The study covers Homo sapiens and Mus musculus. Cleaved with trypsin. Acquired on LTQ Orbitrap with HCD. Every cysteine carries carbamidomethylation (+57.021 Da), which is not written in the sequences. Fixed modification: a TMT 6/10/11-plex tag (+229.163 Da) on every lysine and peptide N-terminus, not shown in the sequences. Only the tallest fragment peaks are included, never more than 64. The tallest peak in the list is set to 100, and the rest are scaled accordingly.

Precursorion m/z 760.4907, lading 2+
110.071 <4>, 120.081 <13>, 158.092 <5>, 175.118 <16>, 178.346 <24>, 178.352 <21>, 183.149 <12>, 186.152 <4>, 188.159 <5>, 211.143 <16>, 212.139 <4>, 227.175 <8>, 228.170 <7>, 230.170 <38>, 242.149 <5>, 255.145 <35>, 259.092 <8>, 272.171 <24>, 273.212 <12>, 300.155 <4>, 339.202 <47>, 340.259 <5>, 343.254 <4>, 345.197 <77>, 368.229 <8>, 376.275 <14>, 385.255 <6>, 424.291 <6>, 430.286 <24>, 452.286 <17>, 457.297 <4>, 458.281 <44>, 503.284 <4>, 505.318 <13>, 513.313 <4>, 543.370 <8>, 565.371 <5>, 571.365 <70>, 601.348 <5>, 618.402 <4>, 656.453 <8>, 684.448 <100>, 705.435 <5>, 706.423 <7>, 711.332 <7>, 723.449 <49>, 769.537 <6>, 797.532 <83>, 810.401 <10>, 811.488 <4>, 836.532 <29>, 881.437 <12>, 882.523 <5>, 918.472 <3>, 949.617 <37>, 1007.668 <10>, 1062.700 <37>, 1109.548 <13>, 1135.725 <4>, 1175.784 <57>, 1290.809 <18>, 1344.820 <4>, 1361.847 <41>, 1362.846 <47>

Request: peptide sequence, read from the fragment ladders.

The precursor at m/z 760.4907 with charge 2+ has a neutral mass of 1518.967 Da.

Beginning at water plus a proton (19.018), read the y ions from the C-terminus:
y1 175.118: +156.100 = R
y2 272.171: +97.053 = P
y3 385.255: +113.084 = L/I
y4 513.313: +128.058 = Q
y6 723.449: +210.136 = a gap that may be L/I + P (this step gives no order)
y7 836.532: +113.083 = L/I
y8 949.617: +113.085 = L/I
y9 1062.700: +113.083 = L/I
y10 1175.784: +113.084 = L/I
Interval from the last y ion to the full peptide (MH+): 344.19 = D with the terminal +229.16

b series | from N-terminus | start H+ (1.007):
b1 345.197: +344.190 = D with the terminal +229.16
b2 458.281: +113.084 = L/I
b3 571.365: +113.084 = L/I
b4 684.448: +113.083 = L/I
b5 797.532: +113.084 = L/I
b7 1007.668: +210.136 = a gap that may be L/I + P (this step gives no order)
b8 1135.725: +128.057 = Q
Last b ion to whole peptide (MH+, less water): 366.24 = an unread stretch

These singly charged ions give only part of the sequence: DLLLL[210.136 Da]QLPR. Any L could be I.

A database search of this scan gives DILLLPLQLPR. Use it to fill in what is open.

PL weighs 210.137, for the gap of 210.136.
Peptide mass: 1518.970 Da (calculated).

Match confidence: 99%
Fragment matches:
158.092	y1-NH3+
175.118	y1+
183.149	LP-CO internal
211.143	LP internal
227.175	IL internal
230.170	tag ion
242.149	LQ internal
255.145	y2-NH3+
272.171	y2+
339.202	PLQ internal
340.259	ILL internal
345.197	b1+
368.229	y3-NH3+
385.255	y3+
430.286	a2+
452.286	LPLQ internal
458.281	b2+
513.313	y4+
543.370	a3+
571.365	b3+
656.453	a4+
684.448	b4+
706.423	y6-NH3+
723.449	y6+
769.537	a5+
797.532	b5+
836.532	y7+
949.617	y8+
1007.668	b7+
1062.700	y9+
1135.725	b8+
1175.784	y10+